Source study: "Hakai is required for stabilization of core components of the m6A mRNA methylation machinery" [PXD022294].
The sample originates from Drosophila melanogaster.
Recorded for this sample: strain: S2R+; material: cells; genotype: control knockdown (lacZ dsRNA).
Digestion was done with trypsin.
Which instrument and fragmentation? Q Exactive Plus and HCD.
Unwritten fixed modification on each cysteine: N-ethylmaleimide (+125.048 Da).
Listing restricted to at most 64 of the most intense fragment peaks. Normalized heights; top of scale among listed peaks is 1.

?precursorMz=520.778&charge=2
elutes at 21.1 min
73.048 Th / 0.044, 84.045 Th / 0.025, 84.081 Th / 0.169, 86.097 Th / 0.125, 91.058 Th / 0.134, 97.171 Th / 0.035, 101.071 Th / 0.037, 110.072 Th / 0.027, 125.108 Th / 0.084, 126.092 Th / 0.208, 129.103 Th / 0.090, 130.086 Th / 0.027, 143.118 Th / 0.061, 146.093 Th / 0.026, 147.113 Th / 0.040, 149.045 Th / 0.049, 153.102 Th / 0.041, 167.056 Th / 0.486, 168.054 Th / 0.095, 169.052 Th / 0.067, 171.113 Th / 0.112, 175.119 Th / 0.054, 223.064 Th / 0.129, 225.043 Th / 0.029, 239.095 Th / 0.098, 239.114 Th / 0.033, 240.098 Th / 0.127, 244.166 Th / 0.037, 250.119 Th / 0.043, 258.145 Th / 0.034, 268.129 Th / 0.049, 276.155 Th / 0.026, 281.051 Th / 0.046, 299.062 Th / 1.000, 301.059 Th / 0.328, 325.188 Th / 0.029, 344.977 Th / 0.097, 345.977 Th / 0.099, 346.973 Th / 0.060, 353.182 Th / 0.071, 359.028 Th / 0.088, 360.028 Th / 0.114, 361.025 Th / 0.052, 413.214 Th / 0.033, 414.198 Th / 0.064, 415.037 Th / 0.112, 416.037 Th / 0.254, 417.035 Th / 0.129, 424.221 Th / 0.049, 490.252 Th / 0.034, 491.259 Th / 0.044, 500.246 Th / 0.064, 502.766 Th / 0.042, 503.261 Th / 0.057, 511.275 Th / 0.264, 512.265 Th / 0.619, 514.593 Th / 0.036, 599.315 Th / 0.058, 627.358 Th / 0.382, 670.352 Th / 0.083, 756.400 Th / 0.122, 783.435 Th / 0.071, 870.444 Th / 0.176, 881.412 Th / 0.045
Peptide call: QQLAVSHEK as its M+1 isotope
Confidence: good, 90%
Other possibilities: none in contention
Mods: none
Chemical formula: C44H74N14O15
Calculated mass: 1038.5458 Da
Intensity explained: 20%
Measured neutral mass: 1039.541 Da (M+1 peak)
Annotation:
- 147.11: y1
- 276.16: y2
- 413.21: y3
- 500.25: y4
- 599.32: y5
- 670.35: y6
- 783.44: y7
- 129.10: y1-H2O
- 130.09: y1-NH3
- 258.15: y2-H2O
- 239.11: b2-H2O
- 240.10: b2-NH3
- 353.18: b3-NH3
- 424.22: b4-NH3
- 101.07: a1
- 511.28: precursor-H2O²⁺
- 84.05: E-H2O immonium
- 84.08: K-NH3 immonium
- 86.10: L/I immonium
- 110.07: H immonium